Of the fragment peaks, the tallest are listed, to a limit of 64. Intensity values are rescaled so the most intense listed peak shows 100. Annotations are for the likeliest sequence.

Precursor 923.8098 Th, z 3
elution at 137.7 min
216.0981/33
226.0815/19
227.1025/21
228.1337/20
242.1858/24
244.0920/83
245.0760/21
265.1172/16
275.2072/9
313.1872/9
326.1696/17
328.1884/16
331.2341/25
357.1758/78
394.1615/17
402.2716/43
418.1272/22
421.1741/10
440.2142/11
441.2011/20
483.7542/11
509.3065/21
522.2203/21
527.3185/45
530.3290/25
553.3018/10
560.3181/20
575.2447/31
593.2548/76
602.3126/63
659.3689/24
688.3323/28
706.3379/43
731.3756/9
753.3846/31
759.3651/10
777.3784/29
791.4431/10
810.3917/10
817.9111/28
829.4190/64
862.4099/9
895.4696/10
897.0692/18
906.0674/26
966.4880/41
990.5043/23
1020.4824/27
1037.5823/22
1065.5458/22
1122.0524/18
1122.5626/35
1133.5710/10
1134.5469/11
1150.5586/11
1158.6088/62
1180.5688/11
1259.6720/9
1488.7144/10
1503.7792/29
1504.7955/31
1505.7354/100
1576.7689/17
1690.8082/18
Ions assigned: 560.3181 y4 | 829.4190 y7 +GPD | 966.4880 y8 +H | 1065.5458 y9 +V | 1180.5688 y10 +D | 1505.7354 y13 +PEV | 753.3846 y13(2+) | 1576.7689 y14 +A | 1690.8082 y15 +N | 1122.0524 y20(2+) | 328.1884 b3 +VDI | 527.3185 b5 +KA | 242.1858 y2-18 | 1488.7144 y13-17 | 509.3065 b5-18 | 990.5043 b19-18(2+) | 326.1696 PEV internal | 440.2142 PEVN internal | 1122.5626 y20(2+) 13C
Match: VDIKAPEVNLNAPEVDVHGPDWNLK
Match confidence: high
Mods: none; Molecular formula: C124H193N33O39; Theoretical neutral mass: 2768.4133 Da; Mass error: -2.1 ppm; Intensity explained: 32%

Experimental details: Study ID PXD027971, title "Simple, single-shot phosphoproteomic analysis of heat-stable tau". The study's record names Macaca mulatta and Rattus norvegicus. The study develops an antibody-free, single-shot LC-MS/MS method to profile phosphorylation across the whole heat-stable tau protein, first in young versus aged rat frontal cortex and then in rhesus macaque prefrontal cortex. Macaques of different ages, young (<18 years) and aged (>18 years), including an aged animal with known low tau phosphorylation, were analysed. Each sample was run as total lysate and after TiO2 phosphopeptide enrichment, using either DTT or TCEP reduction. The enzyme used for digestion was trypsin. The data come from Q Exactive.